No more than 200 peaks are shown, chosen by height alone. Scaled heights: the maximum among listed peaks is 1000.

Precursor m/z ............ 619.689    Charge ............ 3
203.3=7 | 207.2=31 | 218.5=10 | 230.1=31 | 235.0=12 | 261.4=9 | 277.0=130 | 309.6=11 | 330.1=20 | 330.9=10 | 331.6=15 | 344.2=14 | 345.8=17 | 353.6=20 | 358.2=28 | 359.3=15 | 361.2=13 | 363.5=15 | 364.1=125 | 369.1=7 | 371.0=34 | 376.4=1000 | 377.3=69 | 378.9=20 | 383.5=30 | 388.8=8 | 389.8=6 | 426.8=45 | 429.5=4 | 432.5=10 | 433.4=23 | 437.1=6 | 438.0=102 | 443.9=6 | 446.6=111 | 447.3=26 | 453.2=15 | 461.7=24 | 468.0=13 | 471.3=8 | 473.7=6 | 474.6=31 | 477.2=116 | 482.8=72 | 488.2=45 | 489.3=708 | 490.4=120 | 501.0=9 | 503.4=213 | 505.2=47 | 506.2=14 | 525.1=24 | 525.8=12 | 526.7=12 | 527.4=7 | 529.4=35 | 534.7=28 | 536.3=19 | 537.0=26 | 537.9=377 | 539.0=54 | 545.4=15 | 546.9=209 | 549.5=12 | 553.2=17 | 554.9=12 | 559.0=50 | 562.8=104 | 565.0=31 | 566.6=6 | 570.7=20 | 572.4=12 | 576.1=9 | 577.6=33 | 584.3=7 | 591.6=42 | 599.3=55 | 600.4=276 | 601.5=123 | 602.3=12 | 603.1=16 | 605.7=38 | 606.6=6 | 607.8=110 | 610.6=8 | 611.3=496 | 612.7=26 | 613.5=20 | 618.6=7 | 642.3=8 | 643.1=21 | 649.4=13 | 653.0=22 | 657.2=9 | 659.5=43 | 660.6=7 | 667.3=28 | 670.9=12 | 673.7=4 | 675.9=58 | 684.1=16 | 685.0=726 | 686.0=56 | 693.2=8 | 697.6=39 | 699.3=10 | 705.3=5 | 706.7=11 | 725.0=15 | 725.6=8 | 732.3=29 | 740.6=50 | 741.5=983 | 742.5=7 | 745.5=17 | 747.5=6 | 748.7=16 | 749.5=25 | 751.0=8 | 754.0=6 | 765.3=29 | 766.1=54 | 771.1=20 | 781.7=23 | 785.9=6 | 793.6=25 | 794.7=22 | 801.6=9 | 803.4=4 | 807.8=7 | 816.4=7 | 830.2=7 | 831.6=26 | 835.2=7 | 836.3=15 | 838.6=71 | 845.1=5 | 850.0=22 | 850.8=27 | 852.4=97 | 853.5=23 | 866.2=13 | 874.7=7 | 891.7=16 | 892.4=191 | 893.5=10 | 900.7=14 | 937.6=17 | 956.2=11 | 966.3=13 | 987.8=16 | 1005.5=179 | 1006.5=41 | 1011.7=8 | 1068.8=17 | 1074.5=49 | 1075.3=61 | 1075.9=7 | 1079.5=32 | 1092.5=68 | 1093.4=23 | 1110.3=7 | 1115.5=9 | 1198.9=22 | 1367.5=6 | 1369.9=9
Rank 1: (tmt)-QFNSSVLSFEIK(tmt)
Reliability: very strong, 99%
Modified residues: a TMT 6/10/11-plex tag on the N-terminus and a TMT 6/10/11-plex tag on K12
Elemental formula: C80[13C]8H139N17[15N]2O24
Calculated monoisotopic mass: 1856.0449 Da
Matched intensity: 63%
Stretches of unproven order: N3-V6, F9-E10
Fragment ions: 376.4 y(1) | 489.3 y(2) | 852.4 y(5) | 426.8 y(5)²⁺ | 358.2 b(1) | 505.2 b(2) | 892.4 b(6) | 446.6 b(6)²⁺ | 1005.5 b(7) | 503.4 b(7)²⁺ | 1092.5 b(8) | 546.9 b(8)²⁺ | 685.0 b(10)²⁺ | 741.5 b(11)²⁺ | 600.4 y(3)-H2O | 438.0 b(6)-H2O²⁺ | 1074.5 b(8)-H2O | 537.9 b(8)-H2O²⁺ | 675.9 b(10)-H2O²⁺ | 477.2 a(2) | 377.3 y(1) isotope | 490.4 y(2) isotope | 506.2 b(2) isotope | 601.5 y(3)-H2O isotope | 853.5 y(5) isotope | 893.5 b(6) isotope | 1006.5 b(7) isotope | 1093.4 b(8) isotope

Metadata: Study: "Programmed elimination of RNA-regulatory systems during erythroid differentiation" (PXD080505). Species in the dataset: Homo sapiens and Mus musculus. Sample conditions: material: sorted blood reticulocytes; method: TMT multiplexed, SPS-MS3 with FAIMS; fraction: BPRP fraction 02. The sample was digested using trypsin. Fragmentation was carried out by CID. Low-resolution MS/MS; allow 0.5 m/z on fragment masses.